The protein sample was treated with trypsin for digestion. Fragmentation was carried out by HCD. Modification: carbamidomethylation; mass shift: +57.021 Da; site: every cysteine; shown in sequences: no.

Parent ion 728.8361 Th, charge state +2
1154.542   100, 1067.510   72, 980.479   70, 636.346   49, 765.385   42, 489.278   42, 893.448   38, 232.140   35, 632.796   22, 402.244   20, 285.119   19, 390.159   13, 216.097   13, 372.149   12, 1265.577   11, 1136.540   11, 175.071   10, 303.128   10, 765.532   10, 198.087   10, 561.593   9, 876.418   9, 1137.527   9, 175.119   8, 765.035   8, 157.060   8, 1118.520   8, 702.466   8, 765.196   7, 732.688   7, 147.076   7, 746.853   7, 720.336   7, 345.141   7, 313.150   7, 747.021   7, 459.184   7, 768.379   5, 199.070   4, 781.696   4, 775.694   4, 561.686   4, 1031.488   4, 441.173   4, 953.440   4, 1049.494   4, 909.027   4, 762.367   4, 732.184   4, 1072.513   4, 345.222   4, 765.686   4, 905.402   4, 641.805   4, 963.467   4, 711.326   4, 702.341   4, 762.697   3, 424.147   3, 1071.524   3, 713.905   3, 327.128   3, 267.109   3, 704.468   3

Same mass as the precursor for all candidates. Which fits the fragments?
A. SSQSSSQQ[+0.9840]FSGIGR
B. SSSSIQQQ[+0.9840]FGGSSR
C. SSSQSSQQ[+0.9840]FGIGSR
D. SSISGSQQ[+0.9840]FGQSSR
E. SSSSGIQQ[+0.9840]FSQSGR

The answer is SSQSSSQQ[+0.9840]FSGIGR, option A.

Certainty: high
Fragment assignments: 1154.542 y11, 1067.510 y10, 980.479 y9, 636.346 y6, 765.385 y7, 489.278 y5, 893.448 y8, 232.140 y2, 632.796 y12-H2O 2+, 402.244 y4, 285.119 b3-H2O, 390.159 b4, 216.097 int. SQ, 372.149 b4-H2O, 1265.577 y12-NH3, 1136.540 y11-H2O, 175.071 b2, 303.128 b3, 198.087 int. SQ-H2O, 876.418 y8-NH3, 1137.527 y11-NH3, 175.119 y1, 157.060 b2-H2O, 147.076 a2, 345.141 int. SQQ[+0.9840], 459.184 b5-H2O, 1049.494 y10-H2O, 345.222 y3, 641.805 y12 2+, 327.128 int. SQQ[+0.9840]-H2O